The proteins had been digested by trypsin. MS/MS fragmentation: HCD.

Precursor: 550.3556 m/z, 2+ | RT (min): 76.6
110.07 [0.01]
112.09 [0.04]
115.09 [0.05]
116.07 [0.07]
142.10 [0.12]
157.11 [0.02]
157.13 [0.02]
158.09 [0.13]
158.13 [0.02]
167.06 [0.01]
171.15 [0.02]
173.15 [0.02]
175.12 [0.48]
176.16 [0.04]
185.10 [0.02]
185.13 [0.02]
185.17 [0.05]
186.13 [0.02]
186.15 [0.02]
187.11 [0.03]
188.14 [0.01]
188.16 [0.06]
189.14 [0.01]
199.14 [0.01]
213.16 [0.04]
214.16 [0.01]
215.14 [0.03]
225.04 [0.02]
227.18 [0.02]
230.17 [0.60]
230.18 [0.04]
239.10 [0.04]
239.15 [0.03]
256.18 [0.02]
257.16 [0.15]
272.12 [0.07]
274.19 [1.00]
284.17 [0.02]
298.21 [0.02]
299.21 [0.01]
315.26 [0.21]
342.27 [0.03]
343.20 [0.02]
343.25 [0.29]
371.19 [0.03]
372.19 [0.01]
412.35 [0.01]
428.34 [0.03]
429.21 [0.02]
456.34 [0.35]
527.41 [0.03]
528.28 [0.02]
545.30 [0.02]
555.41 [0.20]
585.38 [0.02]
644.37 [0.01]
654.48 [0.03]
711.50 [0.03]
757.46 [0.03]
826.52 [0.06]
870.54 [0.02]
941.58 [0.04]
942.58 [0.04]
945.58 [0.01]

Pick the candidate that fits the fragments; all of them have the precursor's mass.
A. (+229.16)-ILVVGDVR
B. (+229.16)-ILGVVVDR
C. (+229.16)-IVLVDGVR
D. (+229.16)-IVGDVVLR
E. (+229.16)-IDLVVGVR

Select A ((+229.16)-ILVVGDVR). The number of matched b and y ions is 11 for A, 6 for B, 8 for C, 3 for D and 5 for E.

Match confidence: very high
Fragment ions:
112.09 → immonium R-NH3
157.11 → y1-H2O
158.09 → y1-NH3
171.15 → internal-VV-CO
175.12 → y1
185.17 → internal-LV-CO
199.14 → internal-VV
213.16 → internal-LV
230.17 → cleaved tag
256.18 → y2-H2O
257.16 → y2-NH3
272.12 → internal-VGD
274.19 → y2
315.26 → a1
343.25 → b1
371.19 → internal-VVGD
372.19 → y3-NH3
428.34 → a2
429.21 → y4-NH3
456.34 → b2
527.41 → a3
528.28 → y5-NH3
545.30 → y5
555.41 → b3
644.37 → y6
654.48 → b4
711.50 → b5
757.46 → y7
826.52 → b6